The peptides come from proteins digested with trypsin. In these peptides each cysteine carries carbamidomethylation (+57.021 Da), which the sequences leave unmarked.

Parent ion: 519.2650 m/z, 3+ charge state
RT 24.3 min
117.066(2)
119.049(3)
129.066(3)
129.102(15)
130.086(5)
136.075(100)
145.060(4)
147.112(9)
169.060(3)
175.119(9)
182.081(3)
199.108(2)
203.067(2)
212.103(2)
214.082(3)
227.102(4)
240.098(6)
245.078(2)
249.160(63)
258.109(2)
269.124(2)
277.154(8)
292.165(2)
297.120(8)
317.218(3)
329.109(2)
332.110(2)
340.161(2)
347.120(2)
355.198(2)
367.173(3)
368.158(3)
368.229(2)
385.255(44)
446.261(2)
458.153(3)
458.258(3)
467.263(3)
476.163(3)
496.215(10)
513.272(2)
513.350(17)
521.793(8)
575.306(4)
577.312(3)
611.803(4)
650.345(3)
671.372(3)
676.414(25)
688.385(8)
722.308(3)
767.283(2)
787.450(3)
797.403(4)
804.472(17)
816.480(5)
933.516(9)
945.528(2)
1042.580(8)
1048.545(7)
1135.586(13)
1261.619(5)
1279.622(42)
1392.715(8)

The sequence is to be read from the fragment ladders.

The precursor m/z of 519.2650 at charge 3+ translates to a neutral mass of 1554.773 Da.

The y series goes from the C-terminus, and its starting value is water plus a proton (19.018):
y1 175.119: +156.101 = R
y3 385.255: +210.136 = a gap consistent with L/I + P
y4 513.350: +128.095 = K
y5 676.414: +163.064 = Y
y6 804.472: +128.058 = Q
y7 933.516: +129.044 = E
y8 1048.545: +115.029 = D
y9 1135.586: +87.041 = S
y11 1279.622: +144.036 = a gap consistent with G + S
y12 1392.715: +113.093 = L/I
Spacing between the final y ion and MH+: 163.07 = Y

Together the steps give YL<144.036>SDEQYK<210.136>R, with each open stretch written as its mass. L stands for leucine or isoleucine, which have the same mass.

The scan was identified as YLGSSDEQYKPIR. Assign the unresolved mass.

The gap of 144.036 is GS, calculated 144.053.
The gap of 210.136 is PI, calculated 210.137.
Whole peptide: calculated 1554.768 Da, measured 1554.773.

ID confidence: firm, 99%
Peaks accounted for: 136.075 [Imm-Y], 249.160 [a2], 385.255 [y3], 1279.622 [y11], 676.414 [y5], 804.472 [y6], 513.350 [y4], 1135.586 [y9], 175.119 [y1], 933.516 [y7], 1392.715 [y12], 277.154 [b2], 1048.545 [y8], 240.098 [int EQ-H2O], 1261.619 [y11-H2O], 611.803 [y10++], 145.060 [int GS], 458.258 [y7-H2O++], 467.263 [y7++], 787.450 [y6-NH3], 332.110 [int SDE], 347.120 [int GSSD], 368.229 [y3-NH3], 258.109 [int EQ], 203.067 [int SD], 117.066 [int GS-CO], 292.165 [int YK], 245.078 [int DE]